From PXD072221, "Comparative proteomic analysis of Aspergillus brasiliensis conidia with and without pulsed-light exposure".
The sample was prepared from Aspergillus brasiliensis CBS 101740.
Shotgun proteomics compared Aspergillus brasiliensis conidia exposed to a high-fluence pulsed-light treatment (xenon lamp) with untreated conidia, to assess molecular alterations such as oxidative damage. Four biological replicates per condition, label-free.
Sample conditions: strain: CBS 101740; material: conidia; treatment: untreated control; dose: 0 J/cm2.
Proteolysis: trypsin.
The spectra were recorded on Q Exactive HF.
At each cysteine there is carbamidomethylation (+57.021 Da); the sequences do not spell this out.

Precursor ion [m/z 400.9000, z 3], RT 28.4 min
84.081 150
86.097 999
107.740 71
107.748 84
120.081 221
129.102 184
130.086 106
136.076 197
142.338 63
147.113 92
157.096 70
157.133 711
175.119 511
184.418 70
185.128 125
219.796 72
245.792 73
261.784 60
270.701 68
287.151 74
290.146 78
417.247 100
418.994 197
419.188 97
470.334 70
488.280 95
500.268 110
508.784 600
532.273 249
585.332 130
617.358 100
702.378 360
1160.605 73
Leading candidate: AIFRQPALER, high
Mods: none | Molecular formula: C54H89N17O14 | Calculated mass: 1199.6775 Da | Error: +0.6 ppm | Explained intensity: 58% | Bond coverage: 5 of 9 | Organism: Aspergillus brasiliensis | Residues the ladder does not order: A1-I2, F3-Q5, L8-E9
Identified fragments: y1+ at 175.119, y3+ at 417.247, y4+ at 488.280, y5+ at 585.332, y8++ at 508.784, b2+ at 185.128, y8-NH3++ at 500.268, a2+ at 157.133, L/I immonium at 86.097, F immonium at 120.081